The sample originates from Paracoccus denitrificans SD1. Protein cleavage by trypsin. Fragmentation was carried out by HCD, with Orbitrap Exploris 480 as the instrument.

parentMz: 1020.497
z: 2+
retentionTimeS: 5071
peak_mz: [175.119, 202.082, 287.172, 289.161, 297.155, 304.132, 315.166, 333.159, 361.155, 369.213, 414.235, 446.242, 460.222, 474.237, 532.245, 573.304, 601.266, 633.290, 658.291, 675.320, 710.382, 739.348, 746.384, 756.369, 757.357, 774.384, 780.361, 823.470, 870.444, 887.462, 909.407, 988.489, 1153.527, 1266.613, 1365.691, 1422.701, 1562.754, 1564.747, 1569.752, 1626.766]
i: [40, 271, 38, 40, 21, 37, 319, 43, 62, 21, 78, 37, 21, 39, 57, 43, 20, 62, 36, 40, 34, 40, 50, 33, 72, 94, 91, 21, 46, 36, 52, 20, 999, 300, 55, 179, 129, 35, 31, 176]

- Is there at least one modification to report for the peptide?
  Reportable modification: yes; oxidation on M6.

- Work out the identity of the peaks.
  [(175.119, "y1 +R"), (289.161, "y2 +N"), (532.245, "y5 +GGE"), (633.290, "y6 +T"), (780.361, "y7 +F"), (909.407, "y8 +E"), (1153.527, "y10 +PF"), (1266.613, "y11 +I"), (1365.691, "y12 +V"), (1422.701, "y13 +G"), (1569.752, "y14 +M(+15.99)"), (1626.766, "y15 +G"), (202.082, "b2 +SN"), (315.166, "b3 +L"), (414.235, "b4 +V"), (675.320, "b7 +GM(+15.99)G"), (774.384, "b8 +V"), (887.462, "b9 +I"), (1562.754, "y15-64"), (297.155, "b3-18"), (601.266, "b6-17"), (658.291, "b7-17"), (710.382, "b8-64"), (756.369, "b8-18"), (757.357, "b8-17"), (823.470, "b9-64"), (870.444, "b9-17"), (287.172, "a3"), (746.384, "a8"), (304.132, "VGM(+15.99) internal"), (361.155, "VGM(+15.99)G internal")]

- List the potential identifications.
  SNLVGM(+15.99)GVIPFEFTGGENR
Reliability: very strong, 99%

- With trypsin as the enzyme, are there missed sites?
  There are none.

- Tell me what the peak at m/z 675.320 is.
  The peak at m/z 675.320 is assigned to b7, which represents the first 7 residues (SNLVGMG), charge 1+.

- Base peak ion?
  The signal at m/z 1153.527 is annotated y10: the last 10 residues (PFEFTGGENR), charge 1+.